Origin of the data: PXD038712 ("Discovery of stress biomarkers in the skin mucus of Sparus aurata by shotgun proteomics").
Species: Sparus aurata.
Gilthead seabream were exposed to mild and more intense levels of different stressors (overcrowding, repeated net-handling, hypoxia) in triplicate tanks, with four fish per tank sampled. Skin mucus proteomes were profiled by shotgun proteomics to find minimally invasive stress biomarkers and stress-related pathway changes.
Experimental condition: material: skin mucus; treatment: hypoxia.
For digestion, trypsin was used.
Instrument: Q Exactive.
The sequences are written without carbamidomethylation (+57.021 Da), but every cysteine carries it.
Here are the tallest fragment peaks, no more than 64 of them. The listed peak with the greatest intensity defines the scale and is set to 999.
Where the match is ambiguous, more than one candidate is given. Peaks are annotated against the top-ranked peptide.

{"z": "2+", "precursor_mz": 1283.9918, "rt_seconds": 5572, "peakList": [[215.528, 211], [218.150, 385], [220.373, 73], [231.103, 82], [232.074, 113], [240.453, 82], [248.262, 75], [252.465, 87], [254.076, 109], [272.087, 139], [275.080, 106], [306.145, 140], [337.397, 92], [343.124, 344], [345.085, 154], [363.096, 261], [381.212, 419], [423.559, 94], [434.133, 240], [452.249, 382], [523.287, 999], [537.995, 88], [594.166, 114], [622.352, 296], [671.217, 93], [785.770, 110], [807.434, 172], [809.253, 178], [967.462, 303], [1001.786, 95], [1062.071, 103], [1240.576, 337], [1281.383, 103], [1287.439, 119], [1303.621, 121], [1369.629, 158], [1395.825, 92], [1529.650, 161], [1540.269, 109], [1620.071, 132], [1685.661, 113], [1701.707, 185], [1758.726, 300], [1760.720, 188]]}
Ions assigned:
218.150 y2 +AK
381.212 y3 +Y
452.249 y4 +A
523.287 y5 +A
622.352 y6 +V
807.434 y8 +NA
967.462 y9 +C
1240.576 y11 +CL
1369.629 y12 +E
1529.650 y13 +C
1701.707 y15 +GD
1758.726 y16 +G
363.096 b3 +DSC
434.133 b4 +A
594.166 b5 +C
809.253 b7 +NT
345.085 b3-H2O
232.074 int CA
275.080 int CN
306.145 int AAY
Top candidate: DSCACNTGGDCECLCNAVAAYAK - 99%
PTMs: only the fixed ones
Matched intensity: 65%
Bond coverage: 15 of 22
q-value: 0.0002
Residues whose order the peaks leave open: D1-C3, N6-T7, G9-D10, C13-L14, N16-A17, A22-K23